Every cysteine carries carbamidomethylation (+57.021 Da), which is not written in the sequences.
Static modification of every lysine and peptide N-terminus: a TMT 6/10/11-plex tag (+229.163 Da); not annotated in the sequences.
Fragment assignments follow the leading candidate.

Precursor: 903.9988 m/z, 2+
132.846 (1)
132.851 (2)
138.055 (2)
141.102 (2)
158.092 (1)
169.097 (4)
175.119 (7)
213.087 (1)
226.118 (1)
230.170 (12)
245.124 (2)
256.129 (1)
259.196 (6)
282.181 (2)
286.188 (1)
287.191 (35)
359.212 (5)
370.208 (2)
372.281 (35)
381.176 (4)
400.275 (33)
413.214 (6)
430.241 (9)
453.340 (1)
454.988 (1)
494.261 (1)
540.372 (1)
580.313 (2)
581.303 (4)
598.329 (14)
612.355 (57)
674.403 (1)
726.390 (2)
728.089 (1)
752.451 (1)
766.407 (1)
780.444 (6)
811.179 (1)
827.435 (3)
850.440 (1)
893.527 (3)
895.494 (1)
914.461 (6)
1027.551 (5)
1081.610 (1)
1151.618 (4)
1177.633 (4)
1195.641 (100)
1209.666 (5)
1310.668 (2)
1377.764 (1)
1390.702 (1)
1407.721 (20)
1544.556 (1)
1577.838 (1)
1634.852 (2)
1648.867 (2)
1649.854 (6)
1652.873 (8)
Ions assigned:
internal-PA-CO 141.10
y_1-NH3 158.09
internal-PA 169.10
y_1 175.12
internal-PD 213.09
internal-QP 226.12
intact tag 230.17
y_2-NH3 245.12
internal-PAS 256.13
a_1 259.20
internal-PAL 282.18
b_1 287.19
a_2 372.28
internal-PDPA 381.18
b_2 400.28
y_4-NH3 413.21
y_4 430.24
internal-PDPAL 494.26
y_6-NH3 581.30
y_6 598.33
b_4 612.36
y_7 726.39
a_6 752.45
b_6 780.44
y_8 827.44
b_7 893.53
y_9 914.46
y_10 1027.55
b_9 1081.61
y_12-H2O 1177.63
y_12 1195.64
b_10 1209.67
y_13 1310.67
b_12 1377.76
y_14-NH3 1390.70
y_14 1407.72
Rank 1: GLPDPALSTQPAPASR
Assignment confidence: 0.99
Modified residues: only the fixed ones
Calculated mass: 1805.9839 Da
Precursor mass error: -0.4 ppm
Intensity explained: 89%
Bond coverage: 11 of 15
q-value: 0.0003
Protein: Pro-interleukin-16 (IL16, Q14005)
Protein's organism: Homo sapiens

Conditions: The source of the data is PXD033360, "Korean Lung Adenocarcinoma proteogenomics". The sample under study is from Homo sapiens. Conditions of this sample: material: lung tissue; clinical group: never-smoker lung adenocarcinoma without EGFR or ALK alteration; extract: tryptic peptides, high-pH reversed-phase fraction, global proteome; fraction: 14. Protease used: trypsin. Fragmentation was carried out by HCD, with Q Exactive as the instrument.